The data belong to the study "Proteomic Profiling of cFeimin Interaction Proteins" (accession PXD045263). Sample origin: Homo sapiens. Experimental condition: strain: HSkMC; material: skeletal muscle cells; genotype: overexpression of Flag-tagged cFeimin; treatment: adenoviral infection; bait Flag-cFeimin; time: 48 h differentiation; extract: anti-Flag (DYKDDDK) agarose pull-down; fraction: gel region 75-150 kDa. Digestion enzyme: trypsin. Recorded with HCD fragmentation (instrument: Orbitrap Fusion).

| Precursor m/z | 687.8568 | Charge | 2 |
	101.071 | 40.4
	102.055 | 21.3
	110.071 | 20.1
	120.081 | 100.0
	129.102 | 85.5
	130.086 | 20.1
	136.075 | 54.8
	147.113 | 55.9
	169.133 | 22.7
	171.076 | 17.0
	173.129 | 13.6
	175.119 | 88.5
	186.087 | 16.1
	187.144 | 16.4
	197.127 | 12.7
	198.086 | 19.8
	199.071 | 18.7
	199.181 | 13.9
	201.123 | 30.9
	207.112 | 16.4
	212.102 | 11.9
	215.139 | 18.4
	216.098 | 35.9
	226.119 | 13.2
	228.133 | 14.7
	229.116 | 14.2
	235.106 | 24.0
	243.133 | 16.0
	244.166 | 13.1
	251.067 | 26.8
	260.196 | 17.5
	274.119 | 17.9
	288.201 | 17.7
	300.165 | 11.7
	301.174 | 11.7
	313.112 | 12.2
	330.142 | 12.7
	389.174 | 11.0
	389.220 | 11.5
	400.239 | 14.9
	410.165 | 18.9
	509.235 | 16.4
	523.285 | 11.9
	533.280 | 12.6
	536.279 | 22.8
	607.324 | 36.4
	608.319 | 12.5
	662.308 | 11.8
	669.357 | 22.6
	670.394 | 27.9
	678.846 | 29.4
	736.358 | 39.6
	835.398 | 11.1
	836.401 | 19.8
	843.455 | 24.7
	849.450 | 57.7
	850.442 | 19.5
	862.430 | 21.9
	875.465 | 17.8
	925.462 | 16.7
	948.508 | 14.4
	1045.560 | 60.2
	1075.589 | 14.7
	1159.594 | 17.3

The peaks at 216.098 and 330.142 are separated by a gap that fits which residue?
A residue mass of 114.043, that of asparagine (N), matches the observed gap of 114.044.

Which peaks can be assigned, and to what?
147.113 [y1+] | 389.220 [y4+] | 536.279 [y5+] | 607.324 [y6+] | 736.358 [y7+] | 849.450 [y8+] | 948.508 [y9+] | 1045.560 [y10+] | 523.285 [y10++] | 1159.594 [y11+] | 216.098 [b2+] | 330.142 [b3+] | 129.102 [y1-H2O+] | 130.086 [y1-NH3+] | 201.123 [y2-NH3+] | 198.086 [b2-H2O+] | 199.071 [b2-NH3+] | 313.112 [b3-NH3+] | 410.165 [b4-NH3+] | 509.235 [b5-NH3+] | 101.071 [a1+] | 678.846 [precursor-H2O++] | 169.133 [internal PV-CO] | 186.087 [internal NA] | 197.127 [internal PV] | 212.102 [internal NP] | 215.139 [internal LE-CO] | 243.133 [internal LE] | 102.055 [E immonium] | 120.081 [F immonium]

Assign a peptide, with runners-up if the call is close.
QSNPVLEAFGNAK [99%]

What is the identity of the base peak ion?
The peak at m/z 120.081 is F immonium: the immonium ion of phenylalanine.

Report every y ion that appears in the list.
y1, y4, y5, y6, y7, y8, y9, y10 and y11.

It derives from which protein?
Unconventional myosin-Ia (MYO1A, Q9UBC5), residues 137 to 149 (not unique: other genes encoding it, 2).

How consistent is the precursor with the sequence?
Since the calculated m/z is 687.8542, the error works out to +3.7 ppm.